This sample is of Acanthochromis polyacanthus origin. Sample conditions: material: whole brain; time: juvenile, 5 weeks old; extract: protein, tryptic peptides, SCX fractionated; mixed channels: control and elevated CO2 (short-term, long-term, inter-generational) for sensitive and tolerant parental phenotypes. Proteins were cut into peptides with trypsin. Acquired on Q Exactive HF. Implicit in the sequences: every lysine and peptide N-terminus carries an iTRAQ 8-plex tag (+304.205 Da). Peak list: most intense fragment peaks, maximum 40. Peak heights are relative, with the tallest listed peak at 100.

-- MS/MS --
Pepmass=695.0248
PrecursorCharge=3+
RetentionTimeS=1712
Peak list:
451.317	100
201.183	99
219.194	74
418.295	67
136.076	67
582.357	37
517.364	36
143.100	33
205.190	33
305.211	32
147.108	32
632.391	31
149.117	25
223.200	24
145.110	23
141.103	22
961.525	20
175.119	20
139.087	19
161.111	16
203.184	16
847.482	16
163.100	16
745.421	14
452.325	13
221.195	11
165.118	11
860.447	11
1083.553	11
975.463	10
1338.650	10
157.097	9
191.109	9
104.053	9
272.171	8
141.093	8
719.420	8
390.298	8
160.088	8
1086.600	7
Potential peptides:
* LVDSQNFDDYMK: very strong
Theoretical neutral mass: 2082.0553 Da
Bond coverage: 10 of 11
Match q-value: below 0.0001
Organism: Acanthochromis polyacanthus
Measured neutral mass: 2082.053 Da
Identified fragments:
- imm M, 104.053
- imm Y, 136.076
- tag ion, 305.211
- a1, 390.298
- b1, 418.295
- y1, 451.317
- b2, 517.364
- y2, 582.357
- b3, 632.391
- b4, 719.420
- y3, 745.421
- b5, 847.482
- y4, 860.447
- b6, 961.525
- b9, 1338.650